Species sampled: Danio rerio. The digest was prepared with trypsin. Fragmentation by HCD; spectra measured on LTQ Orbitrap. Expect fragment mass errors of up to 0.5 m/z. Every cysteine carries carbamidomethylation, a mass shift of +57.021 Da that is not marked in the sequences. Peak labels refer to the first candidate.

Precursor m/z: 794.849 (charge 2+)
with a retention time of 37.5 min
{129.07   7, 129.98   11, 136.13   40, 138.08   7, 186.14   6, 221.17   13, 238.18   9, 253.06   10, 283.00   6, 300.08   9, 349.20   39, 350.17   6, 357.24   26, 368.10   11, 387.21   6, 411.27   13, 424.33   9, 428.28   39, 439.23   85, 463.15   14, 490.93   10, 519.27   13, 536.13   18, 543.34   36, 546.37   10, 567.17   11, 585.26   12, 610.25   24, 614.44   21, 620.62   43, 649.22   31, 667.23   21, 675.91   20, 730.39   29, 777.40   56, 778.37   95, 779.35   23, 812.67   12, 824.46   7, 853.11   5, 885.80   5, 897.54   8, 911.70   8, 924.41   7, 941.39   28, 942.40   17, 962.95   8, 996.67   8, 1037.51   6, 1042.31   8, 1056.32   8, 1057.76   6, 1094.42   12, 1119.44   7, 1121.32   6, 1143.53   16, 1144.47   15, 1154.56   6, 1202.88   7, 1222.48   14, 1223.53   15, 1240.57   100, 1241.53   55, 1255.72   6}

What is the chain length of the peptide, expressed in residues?
Length: 14 residues.

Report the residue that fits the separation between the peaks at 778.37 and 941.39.
Gap 163.02: tyrosine (Y), residue mass 163.06.

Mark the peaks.
- 129.07: y1-H2O
- 221.17: b2
- 349.20: b3
- 350.17: b3 13C
- 424.33: y3
- 428.28: b4-H2O
- 610.25: y5
- 620.62: y11^2+
- 675.91: y12-H2O^2+
- 778.37: y7
- 779.35: y7 13C
- 924.41: y8-NH3
- 941.39: y8
- 942.40: y8 13C
- 1143.53: y10
- 1222.48: y11-H2O
- 1223.53: y11-NH3
- 1240.57: y11
- 1241.53: y11 13C

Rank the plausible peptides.
YGQPSDYPAGENYK, probability 99%